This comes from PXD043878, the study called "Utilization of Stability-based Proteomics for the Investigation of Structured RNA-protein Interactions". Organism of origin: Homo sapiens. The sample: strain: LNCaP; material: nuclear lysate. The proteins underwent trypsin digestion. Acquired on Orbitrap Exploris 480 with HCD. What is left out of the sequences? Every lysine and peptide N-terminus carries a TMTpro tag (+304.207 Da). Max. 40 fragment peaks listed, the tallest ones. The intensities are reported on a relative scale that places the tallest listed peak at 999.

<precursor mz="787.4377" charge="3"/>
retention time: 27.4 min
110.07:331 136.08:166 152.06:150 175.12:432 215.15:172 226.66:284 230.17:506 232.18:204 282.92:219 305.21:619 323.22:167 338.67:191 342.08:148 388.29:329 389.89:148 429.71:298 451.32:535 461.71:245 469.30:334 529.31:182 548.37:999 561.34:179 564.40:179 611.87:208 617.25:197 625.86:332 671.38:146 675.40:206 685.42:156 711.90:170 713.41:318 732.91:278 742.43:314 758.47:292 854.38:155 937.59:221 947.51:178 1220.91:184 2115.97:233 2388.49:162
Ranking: {"KAEPSEVDM[Oxidation]NSPK": "99%"}
Precursor mass error: +1.6 ppm
Explained intensity: 36%
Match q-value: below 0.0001
Protein match: Nucleolar RNA helicase 2 (DDX21, Q9NR30)
Location: 61-73
Organism: Homo sapiens
What each peak is:
110.07:331 [n/a] 136.08:166 [n/a] 152.06:150 [n/a] 175.12:432 [n/a] 215.15:172 [n/a] 226.66:284 [n/a] 230.17:506 [n/a] 232.18:204 [n/a] 282.92:219 [n/a] 305.21:619 [intact tag] 323.22:167 [n/a] 338.67:191 [n/a] 342.08:148 [n/a] 388.29:329 [n/a] 389.89:148 [n/a] 429.71:298 [n/a] 451.32:535 [y1] 461.71:245 [n/a] 469.30:334 [b3^2+] 529.31:182 [n/a] 548.37:999 [y2] 561.34:179 [b5^2+] 564.40:179 [n/a] 611.87:208 [n/a] 617.25:197 [n/a] 625.86:332 [b6^2+] 671.38:146 [n/a] 675.40:206 [b7^2+] 685.42:156 [n/a] 711.90:170 [n/a] 713.41:318 [n/a] 732.91:278 [b8^2+] 742.43:314 [n/a] 758.47:292 [n/a] 854.38:155 [n/a] 937.59:221 [b3] 947.51:178 [y6-CH4SO] 1220.91:184 [n/a] 2115.97:233 [n/a] 2388.49:162 [n/a]